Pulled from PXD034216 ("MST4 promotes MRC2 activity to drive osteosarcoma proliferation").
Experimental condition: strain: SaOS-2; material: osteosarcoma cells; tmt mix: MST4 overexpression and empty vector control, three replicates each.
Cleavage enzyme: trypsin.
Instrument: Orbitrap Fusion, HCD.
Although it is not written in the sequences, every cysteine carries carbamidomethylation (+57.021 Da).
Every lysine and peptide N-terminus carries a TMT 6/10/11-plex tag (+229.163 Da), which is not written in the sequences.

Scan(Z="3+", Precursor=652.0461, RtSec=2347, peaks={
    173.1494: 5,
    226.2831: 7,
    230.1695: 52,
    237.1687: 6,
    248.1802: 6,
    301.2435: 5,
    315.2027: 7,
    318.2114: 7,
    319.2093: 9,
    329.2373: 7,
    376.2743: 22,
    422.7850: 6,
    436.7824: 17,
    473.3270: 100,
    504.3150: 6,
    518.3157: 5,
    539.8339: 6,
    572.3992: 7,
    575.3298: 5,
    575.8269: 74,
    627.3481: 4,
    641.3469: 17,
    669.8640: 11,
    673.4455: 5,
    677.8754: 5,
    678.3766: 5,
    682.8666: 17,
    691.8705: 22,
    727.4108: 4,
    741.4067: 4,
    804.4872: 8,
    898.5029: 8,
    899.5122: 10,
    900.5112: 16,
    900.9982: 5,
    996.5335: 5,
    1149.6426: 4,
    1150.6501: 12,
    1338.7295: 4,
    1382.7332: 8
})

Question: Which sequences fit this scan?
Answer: {"VKGEYDMTVPK": "firm, 99%"}

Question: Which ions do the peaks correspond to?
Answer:
* 230.1695 = intact tag
* 237.1687 = y2++
* 301.2435 = a1+
* 329.2373 = b1+
* 376.2743 = y1+
* 436.7824 = b4++
* 473.3270 = y2+
* 518.3157 = b5++
* 572.3992 = y3+
* 575.8269 = b6++
* 641.3469 = b7++
* 673.4455 = y4+
* 682.8666 = b8-H2O++
* 691.8705 = b8++
* 741.4067 = b9++
* 804.4872 = y5+
* 1150.6501 = b6+
* 1382.7332 = b8+

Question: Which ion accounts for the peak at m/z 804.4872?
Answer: That's y5+ at m/z 804.4872, in other words the last 5 residues (MTVPK), charge 1+.

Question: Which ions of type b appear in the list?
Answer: b1, b4, b5, b6, b7, b8 and b9.

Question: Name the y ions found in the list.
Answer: y1, y2, y3, y4 and y5.

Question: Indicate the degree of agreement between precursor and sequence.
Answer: Error -2.5 ppm vs. calculated m/z 652.0477.